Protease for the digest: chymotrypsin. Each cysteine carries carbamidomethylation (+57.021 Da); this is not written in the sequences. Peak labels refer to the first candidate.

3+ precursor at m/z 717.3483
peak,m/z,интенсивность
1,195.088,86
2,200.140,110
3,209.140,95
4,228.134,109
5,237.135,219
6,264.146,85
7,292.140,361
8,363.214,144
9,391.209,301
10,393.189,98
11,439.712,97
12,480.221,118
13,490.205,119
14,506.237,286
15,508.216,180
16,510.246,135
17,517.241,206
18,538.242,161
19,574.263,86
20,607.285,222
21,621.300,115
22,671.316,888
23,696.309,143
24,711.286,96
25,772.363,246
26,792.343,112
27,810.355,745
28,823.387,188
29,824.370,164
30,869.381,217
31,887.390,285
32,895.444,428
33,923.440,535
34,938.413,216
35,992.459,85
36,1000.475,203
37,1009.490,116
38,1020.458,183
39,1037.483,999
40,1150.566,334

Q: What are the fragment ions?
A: 517.241 [y4], 574.263 [y5], 671.316 [y6], 772.363 [y7], 887.390 [y8], 1000.475 [y9], 538.242 [b4], 696.309 [b6], 810.355 [b7], 923.440 [b8], 1037.483 [b9], 1150.566 [b10], 869.381 [y8-18], 792.343 [b7-18], 1020.458 [b9-17], 510.246 [a4], 895.444 [a8], 1009.490 [a9], 195.088 [HG internal], 200.140 [NI-28 internal], 209.140 [HV-28 internal], 228.134 [NI internal], 237.135 [HV internal], 292.140 [PGH internal], 391.209 [PGHV internal], 393.189 [TPGH internal], 506.237 [PGHVD internal]

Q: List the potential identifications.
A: VDWHGTNINIIDTPGHVDF - 99%

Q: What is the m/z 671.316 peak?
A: m/z 671.316, ion y6, the last 6 residues (PGHVDF), charge 1+.

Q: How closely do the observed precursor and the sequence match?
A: The m/z calculates to 717.3482, so the error is +0.1 ppm.